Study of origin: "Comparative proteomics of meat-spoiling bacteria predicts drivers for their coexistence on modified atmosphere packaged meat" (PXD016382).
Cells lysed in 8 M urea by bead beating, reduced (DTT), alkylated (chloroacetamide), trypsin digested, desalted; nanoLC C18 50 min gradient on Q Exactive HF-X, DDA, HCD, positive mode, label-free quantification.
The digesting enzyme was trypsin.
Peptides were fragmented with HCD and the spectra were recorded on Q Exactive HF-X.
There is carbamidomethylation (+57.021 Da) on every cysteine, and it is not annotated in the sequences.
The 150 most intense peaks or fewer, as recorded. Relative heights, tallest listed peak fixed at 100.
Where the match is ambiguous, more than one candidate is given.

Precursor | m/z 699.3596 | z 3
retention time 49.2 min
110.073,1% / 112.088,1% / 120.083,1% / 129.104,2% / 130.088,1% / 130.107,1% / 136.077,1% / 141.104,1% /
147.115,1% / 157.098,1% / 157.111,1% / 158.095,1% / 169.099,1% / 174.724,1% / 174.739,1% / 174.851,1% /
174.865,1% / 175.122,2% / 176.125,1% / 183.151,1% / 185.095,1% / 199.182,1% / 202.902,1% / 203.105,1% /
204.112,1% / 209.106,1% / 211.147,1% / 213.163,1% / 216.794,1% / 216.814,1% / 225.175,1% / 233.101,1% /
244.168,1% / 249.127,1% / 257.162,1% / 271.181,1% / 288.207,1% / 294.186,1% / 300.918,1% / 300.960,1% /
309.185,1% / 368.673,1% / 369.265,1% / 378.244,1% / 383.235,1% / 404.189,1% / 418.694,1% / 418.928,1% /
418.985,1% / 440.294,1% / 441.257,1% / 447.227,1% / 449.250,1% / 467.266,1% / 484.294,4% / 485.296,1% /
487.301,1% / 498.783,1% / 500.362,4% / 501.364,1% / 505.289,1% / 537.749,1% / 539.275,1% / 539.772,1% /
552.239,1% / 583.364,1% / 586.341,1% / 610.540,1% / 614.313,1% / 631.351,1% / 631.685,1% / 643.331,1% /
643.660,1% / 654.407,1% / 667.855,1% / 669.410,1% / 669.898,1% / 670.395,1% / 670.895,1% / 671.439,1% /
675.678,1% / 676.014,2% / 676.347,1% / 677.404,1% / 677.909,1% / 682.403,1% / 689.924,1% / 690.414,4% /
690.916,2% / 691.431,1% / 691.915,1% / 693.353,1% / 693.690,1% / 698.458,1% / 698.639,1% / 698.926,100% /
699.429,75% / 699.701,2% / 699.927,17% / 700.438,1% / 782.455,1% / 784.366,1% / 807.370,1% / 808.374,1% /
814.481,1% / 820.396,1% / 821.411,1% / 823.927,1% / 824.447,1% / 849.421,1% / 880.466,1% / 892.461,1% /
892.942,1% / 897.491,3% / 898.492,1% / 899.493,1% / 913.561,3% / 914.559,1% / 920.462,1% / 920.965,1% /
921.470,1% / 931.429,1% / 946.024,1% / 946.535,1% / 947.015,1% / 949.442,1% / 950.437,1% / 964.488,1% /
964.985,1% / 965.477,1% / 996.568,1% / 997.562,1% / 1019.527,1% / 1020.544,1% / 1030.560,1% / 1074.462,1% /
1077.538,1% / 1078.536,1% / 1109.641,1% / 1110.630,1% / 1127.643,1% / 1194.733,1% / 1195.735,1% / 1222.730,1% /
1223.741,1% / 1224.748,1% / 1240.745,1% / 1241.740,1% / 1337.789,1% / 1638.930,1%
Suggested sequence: APSGHEVELVKEESYFFK
Certainty: confident
Alternative assignments: nothing close
Mods: none | Calculated mass: 2095.0262 Da | Mass error: +14.7 ppm | Share of listed intensity explained: 7% | Cleavages seen: 13 of 17 | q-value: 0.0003 | Measured neutral mass: 2095.057 Da
Assignments: 110.073 imm. H, 120.083 imm. F, 129.104 y1-H2O, 130.088 y1-NH3, 130.107 y1-H2O iso1, 136.077 imm. Y, 141.104 a2, 147.115 y1, 169.099 b2, 294.186 y2, 404.189 b8^2, 441.257 y3, 539.275 y8^2, 539.772 y8^2 iso1, 614.313 y15^3, 643.331 y16^3, 643.660 y16^3 iso1, 675.678 y17^3, 676.014 y17^3 iso1, 676.347 y17^3 iso2, 693.353 precursor-H2O^3, 693.690 precursor-H2O^3 iso1, 807.370 b8, 808.374 b8 iso1, 820.396 y6, 823.927 y13^2, 892.461 y14^2, 892.942 b16-H2O^2, 920.462 b9, 921.470 b9 iso1, 931.429 y7-H2O, 949.442 y7, 964.488 y16^2, 964.985 y16^2 iso1, 1019.527 b10, 1077.538 y8, 1078.536 y8 iso1